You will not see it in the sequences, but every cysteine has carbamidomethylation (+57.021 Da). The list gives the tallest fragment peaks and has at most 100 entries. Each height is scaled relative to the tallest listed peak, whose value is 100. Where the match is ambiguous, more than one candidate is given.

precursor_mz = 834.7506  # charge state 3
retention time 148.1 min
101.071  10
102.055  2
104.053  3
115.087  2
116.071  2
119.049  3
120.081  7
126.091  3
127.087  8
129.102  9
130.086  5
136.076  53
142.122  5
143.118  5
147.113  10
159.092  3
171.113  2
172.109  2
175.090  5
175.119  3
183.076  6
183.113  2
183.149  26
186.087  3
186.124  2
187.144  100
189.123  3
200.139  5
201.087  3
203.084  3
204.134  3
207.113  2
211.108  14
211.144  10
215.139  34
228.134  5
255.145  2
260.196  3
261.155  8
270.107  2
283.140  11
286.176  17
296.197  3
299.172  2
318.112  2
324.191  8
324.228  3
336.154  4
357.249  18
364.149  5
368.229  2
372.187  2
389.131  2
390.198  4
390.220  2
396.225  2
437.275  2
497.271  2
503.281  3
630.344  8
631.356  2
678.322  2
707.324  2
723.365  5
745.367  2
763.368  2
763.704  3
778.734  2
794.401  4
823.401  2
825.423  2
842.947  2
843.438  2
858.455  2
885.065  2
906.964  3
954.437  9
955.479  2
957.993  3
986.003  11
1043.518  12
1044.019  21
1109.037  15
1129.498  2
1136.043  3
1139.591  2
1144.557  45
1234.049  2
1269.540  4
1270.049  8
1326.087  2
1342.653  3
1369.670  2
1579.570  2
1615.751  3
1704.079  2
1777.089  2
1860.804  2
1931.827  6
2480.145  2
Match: TIAMDGTEGLVRGDEVIDTGDPIK [very likely]
Error: -0.8 ppm
Cleavages seen: 11 of 23
From protein: ATP synthase subunit beta (bma-atp-2, A0A0H5SQ34)
Position in protein: 130-153
Taxon: Brugia malayi
Neutral mass: 2501.230 Da
Residues whose order the peaks leave open: T1-I2, G6-T7, E8-V16, T19-D21
Ions assigned: immonium E (102.055) | immonium M (104.053) | y1-H2O (129.102) | y1-NH3 (130.086) | GL-CO internal (143.118) | y1 (147.113) | GL internal (171.113) | AM-CO internal (175.090) | PI-CO internal (183.149) | a2 (187.144) | AM internal (203.084) | PI internal (211.144) | b2 (215.139) | y2 (260.196) | GDP internal (270.107) | b3 (286.176) | AMD internal (318.112) | y3 (357.249) | DTGD internal (389.131) | y6 (630.344) | y7 (745.367) | y22 3+ (763.368) | y22 3+ isotope (763.704) | y8 (858.455) | y17 2+ (906.964) | y19 2+ (986.003) | y20 2+ (1043.518) | y20 2+ isotope (1044.019) | y21 2+ (1109.037) | y22-NH3 2+ (1136.043) | y22 2+ (1144.557)

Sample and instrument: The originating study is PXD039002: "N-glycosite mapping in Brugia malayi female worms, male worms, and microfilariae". The sample material stems from Brugia malayi. The sample: material: whole worms; time: adult male; treatment: PNGase F deglycosylation in 18O water; extract: total tryptic peptides (no enrichment). Digest: trypsin. Which instrument? Q Exactive.